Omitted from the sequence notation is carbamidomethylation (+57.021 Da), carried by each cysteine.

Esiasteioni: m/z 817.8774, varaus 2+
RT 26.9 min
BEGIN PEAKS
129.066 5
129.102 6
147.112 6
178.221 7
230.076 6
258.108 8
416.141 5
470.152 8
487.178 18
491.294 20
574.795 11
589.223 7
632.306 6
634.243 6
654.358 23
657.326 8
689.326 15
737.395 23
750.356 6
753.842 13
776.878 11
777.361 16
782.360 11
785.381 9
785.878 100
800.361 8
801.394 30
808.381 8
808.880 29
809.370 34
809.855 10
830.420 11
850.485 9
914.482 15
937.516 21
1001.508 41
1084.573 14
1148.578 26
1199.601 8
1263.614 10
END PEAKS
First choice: AGENDFSIM[+15.9949]YSTRK, 0.99
PTMs: oxidation on M9
Mass error: -0.2 ppm
Share of listed intensity explained: 86%
Backbone bonds with an ion: 11 of 13
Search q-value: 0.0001
Neutral mass: 1633.740 Da
Stretches of unproven order: S11-R13
Fragment annotation:
BEGIN PEAKS
129.066 5 <b2>
129.102 6 <y1-H2O>
147.112 6 <y1>
178.221 7 <unknown>
230.076 6 <ND internal>
258.108 8 <b3>
416.141 5 <GEND internal>
470.152 8 <b5-NH3>
487.178 18 <b5>
491.294 20 <y4>
574.795 11 <y9++>
589.223 7 <unknown>
632.306 6 <y10++>
634.243 6 <b6>
654.358 23 <y5>
657.326 8 <y11-CH4SO++>
689.326 15 <y11++>
737.395 23 <y6-CH4SO>
750.356 6 <y13-CH4SO++>
753.842 13 <y12++>
776.878 11 <unknown>
777.361 16 <unknown>
782.360 11 <y13++>
785.381 9 <unknown>
785.878 100 <parent-CH4SO++>
800.361 8 <unknown>
801.394 30 <y6>
808.381 8 <unknown>
808.880 29 <parent-H2O++>
809.370 34 <parent-NH3++>
809.855 10 <unknown>
830.420 11 <unknown>
850.485 9 <y7-CH4SO>
914.482 15 <y7>
937.516 21 <y8-CH4SO>
1001.508 41 <y8>
1084.573 14 <y9-CH4SO>
1148.578 26 <y9>
1199.601 8 <y10-CH4SO>
1263.614 10 <y10>
END PEAKS

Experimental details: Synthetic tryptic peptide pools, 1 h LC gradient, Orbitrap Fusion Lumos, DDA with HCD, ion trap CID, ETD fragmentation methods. Recorded for this sample: run type: standard; material: synthetic tryptic peptide pool. Fragmentation was done with HCD. Source: synthetic peptides.